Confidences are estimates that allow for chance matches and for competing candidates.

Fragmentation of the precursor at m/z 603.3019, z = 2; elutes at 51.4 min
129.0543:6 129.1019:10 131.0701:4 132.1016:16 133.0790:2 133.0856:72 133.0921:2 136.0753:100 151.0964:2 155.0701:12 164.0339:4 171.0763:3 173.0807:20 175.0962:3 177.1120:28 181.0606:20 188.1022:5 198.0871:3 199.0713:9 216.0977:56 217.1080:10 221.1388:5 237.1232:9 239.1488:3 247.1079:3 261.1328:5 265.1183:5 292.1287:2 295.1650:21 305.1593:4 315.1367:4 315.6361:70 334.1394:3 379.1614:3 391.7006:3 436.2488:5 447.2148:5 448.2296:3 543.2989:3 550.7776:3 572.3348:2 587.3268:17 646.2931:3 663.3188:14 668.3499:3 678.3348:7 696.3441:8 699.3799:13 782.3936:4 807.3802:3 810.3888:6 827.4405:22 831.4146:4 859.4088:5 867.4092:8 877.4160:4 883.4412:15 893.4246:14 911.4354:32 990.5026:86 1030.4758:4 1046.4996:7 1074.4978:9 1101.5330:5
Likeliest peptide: SQYQRFTYL, probability 99%
Mods: none
Formula: C56H80N14O16
Calculated mass: 1204.5877 Da
Mass error: +1.3 ppm
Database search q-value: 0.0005
Protein's organism: Homo sapiens
Stretches of unproven order: S1-Q2
Ions assigned: 132.1016 is y1 | 136.0753 is imm. Y | 188.1022 is a2 | 198.0871 is b2-18 | 199.0713 is b2-17 | 216.0977 is b2 | 237.1232 is internal-TY-28 | 247.1079 is internal-TY-18 | 265.1183 is internal-TY | 292.1287 is internal-QY | 295.1650 is y2 | 379.1614 is b3 | 447.2148 is b7-18^2+ | 448.2296 is internal-YQR | 550.7776 is y8-18^2+ | 646.2931 is b5-17 | 663.3188 is b5 | 699.3799 is y5 | 782.3936 is a6 | 810.3888 is b6 | 827.4405 is y6 | 883.4412 is a7 | 893.4246 is b7-18 | 911.4354 is b7 | 990.5026 is y7 | 1046.4996 is a8 | 1074.4978 is b8 | 1101.5330 is y8-17

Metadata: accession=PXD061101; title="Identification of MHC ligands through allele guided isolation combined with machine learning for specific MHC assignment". The material is from Homo sapiens. Sample conditions: strain: LP-1; material: cell line MHC class I immunopeptides; extract: 35% acetonitrile C18 elution. Enzyme: none (no digestion step). Instrument used: Q Exactive. Fragmentation used: HCD.